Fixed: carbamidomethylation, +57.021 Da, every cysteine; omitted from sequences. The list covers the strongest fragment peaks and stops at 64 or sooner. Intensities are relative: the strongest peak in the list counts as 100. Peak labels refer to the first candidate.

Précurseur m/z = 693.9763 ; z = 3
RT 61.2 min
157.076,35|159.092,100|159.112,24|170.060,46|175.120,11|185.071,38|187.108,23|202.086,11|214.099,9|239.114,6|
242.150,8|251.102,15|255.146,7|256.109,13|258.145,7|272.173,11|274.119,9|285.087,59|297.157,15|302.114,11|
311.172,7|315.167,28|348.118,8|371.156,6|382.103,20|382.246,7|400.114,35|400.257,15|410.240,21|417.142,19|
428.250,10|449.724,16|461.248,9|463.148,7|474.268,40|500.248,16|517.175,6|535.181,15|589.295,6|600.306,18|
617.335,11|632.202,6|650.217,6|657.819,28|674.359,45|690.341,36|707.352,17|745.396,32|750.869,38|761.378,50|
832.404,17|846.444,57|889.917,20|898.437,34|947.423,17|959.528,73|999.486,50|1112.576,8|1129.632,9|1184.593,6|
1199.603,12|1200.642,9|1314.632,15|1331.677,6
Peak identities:
159.092 Imm-W
175.120 y1
239.114 int(TH)
251.102 int(YS)
255.146 y2-NH3
272.173 y2
274.119 a2
302.114 b2
417.142 b3
449.724 y8^2+
474.268 y4
500.248 y9^2+
589.295 y5
600.306 y11^2+
657.819 y12^2+
690.341 y6
707.352 y13^2+
750.869 y14^2+
761.378 y7
832.404 y15^2+
889.917 y16^2+
898.437 y8
947.423 y17^2+
999.486 y9
1112.576 y10
1199.603 y11
1314.632 y12
Suggested sequence: WDDYSVDSITHATDTTPR, very likely, 90%
Elemental formula: C89H130N24O34
Theoretical neutral mass: 2078.9181 Da
Bond coverage: 16 of 17
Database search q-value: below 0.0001
From protein: TonB-dependent siderophore receptor (Pden_4373, A1BA93)
Protein positions: 471-488
Protein's organism: Paracoccus denitrificans
Observed mass: 2078.907 Da
Order not shown by the fragments: none
Looks chimeric with: SVAGILTAGGVAQSR (2+, m/z 693.89): b2 187.108, b3 258.145, b4 315.167, b5 428.250, y4 461.248, y6 617.335, y7 674.359, y8 745.396, y9 846.444, y10 959.528, y12 1129.632

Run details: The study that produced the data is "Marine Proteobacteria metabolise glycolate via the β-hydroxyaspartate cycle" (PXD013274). Sample origin: Paracoccus denitrificans PD1222. The protein sample was treated with trypsin for digestion. Note that the instrument was Q Exactive.